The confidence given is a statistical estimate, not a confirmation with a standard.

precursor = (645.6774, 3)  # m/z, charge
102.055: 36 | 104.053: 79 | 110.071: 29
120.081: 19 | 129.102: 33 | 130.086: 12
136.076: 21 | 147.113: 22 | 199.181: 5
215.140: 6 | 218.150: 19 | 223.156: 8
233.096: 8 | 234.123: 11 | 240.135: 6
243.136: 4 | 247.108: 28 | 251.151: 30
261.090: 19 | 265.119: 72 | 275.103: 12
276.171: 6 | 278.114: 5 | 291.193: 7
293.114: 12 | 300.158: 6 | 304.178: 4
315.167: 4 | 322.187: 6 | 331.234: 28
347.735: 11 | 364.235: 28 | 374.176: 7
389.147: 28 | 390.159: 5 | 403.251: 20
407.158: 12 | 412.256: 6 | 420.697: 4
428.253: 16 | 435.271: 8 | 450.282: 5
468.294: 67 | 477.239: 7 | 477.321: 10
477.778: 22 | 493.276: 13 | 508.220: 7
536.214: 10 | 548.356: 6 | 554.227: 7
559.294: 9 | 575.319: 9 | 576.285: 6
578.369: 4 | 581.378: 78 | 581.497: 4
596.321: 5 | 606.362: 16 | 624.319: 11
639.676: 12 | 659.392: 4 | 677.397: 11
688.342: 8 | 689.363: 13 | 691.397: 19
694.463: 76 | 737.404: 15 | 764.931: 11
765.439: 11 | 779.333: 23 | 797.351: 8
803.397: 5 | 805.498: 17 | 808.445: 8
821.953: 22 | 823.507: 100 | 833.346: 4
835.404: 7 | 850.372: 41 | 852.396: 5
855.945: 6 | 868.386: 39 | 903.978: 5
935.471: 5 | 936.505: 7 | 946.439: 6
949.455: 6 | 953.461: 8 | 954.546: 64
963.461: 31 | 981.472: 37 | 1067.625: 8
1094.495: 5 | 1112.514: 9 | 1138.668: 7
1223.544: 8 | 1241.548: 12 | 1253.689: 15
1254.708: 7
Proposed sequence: EYNFKDALMEIIHLAK [very high, 99%]
Precursor mass error: +6.8 ppm
Matched intensity: 84%
Bonds covered: 14 of 15
Source protein: Methionine--tRNA ligase (metG, Q6M0E5)
Position in protein: 429-444
Taxon: Methanococcus maripaludis
Precursor neutral mass: 1934.010 Da
Order not fixed by the main ion series: E1-Y2
Assigned peaks:
a1: 102.055
M immonium: 104.053
H immonium: 110.071
F immonium: 120.081
y1-H2O: 129.102
y1-NH3: 130.086
Y immonium: 136.076
y1: 147.113
int(EI-CO): 215.140
y2: 218.150
int(IH-CO): 223.156
int(ME-CO): 233.096
int(EI): 243.136
int(IH): 251.151
int(ME): 261.090
a2: 265.119
b2-H2O: 275.103
int(FK): 276.171
int(YN): 278.114
y5++: 291.193
b2: 293.114
int(DAL): 300.158
int(KDA): 315.167
int(HLA): 322.187
y3: 331.234
y6++: 347.735
int(IIH): 364.235
int(LME): 374.176
b3-H2O: 389.147
y7-H2O++: 403.251
b3: 407.158
y7++: 412.256
int(KDAL): 428.253
int(IHLA): 435.271
y4-H2O: 450.282
y4: 468.294
int(IIHL): 477.321
y8++: 477.778
int(EIIH): 493.276
b4-H2O: 536.214
b4: 554.227
y5: 581.378
prec-H2O+++: 639.676
y12++: 691.397
y6: 694.463
y13++: 764.931
y13++ isotope: 765.439
b6-H2O: 779.333
b6: 797.351
y7-H2O: 805.498
y14++: 821.953
y7: 823.507
b7-H2O: 850.372
b7: 868.386
y8: 954.546
b8-H2O: 963.461
b8: 981.472
y9: 1067.625
b9-H2O: 1094.495
b9: 1112.514
y10: 1138.668
b10-H2O: 1223.544
b10: 1241.548
y11: 1253.689

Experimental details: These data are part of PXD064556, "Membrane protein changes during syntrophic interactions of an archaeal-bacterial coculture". The study's record names Nitratidesulfovibrio vulgaris str. Hildenborough and Methanococcus maripaludis S2. Sample conditions: treatment: monoculture; material: whole cells; medium: CCMA medium, anaerobic, 37 °C; time: stationary phase. Digested with trypsin. How were the spectra acquired? On Orbitrap Exploris 480, using HCD.